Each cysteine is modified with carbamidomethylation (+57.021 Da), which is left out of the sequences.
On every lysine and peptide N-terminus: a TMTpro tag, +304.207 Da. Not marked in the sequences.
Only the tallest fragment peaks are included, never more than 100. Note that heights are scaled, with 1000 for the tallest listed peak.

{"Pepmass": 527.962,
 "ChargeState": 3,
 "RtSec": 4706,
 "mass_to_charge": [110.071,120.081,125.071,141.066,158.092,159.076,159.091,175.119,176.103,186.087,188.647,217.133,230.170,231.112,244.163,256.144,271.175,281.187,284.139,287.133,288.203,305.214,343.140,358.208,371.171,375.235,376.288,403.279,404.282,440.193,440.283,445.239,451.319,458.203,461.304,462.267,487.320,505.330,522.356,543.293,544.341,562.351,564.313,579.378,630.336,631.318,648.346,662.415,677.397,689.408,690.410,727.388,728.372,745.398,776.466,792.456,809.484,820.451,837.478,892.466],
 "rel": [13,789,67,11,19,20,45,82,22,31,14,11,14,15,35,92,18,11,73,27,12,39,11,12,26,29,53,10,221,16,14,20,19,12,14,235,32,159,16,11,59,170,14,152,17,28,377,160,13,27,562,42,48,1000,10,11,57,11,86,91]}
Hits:
1. VTGQFPWSSLR	99%
Modifications: only the fixed ones; Calculated monoisotopic mass: 1580.8636 Da; Cleavages seen: 10 of 10; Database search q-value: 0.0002; Species: Rattus norvegicus
Fragment matches: 175.119 y1, 288.203 y2, 375.235 y3, 462.267 y4, 648.346 y5, 745.398 y6, 892.466 y7, 404.282 b1, 505.330 b2, 562.351 b3, 690.410 b4, 837.478 b5, 158.092 y1-NH3, 271.175 y2-NH3, 358.208 y3-NH3, 445.239 y4-NH3, 630.336 y5-H2O, 631.318 y5-NH3, 727.388 y6-H2O, 728.372 y6-NH3, 487.320 b2-H2O, 544.341 b3-H2O, 820.451 b5-NH3, 376.288 a1, 662.415 a4, 809.484 a5, 141.066 TG-H2O internal, 159.076 TG internal, 186.087 GQ internal, 256.144 PW-CO internal, 284.139 PW internal, 287.133 TGQ internal, 371.171 PWS internal, 458.203 PWSS internal, 120.081 immonium F, 159.091 immonium W, 305.214 tag ion

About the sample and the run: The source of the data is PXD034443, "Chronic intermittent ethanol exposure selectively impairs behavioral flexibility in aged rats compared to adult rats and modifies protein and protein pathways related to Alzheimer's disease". Source organism: Rattus norvegicus. The proteins were cleaved with trypsin. Acquisition instrument: Q Exactive HF.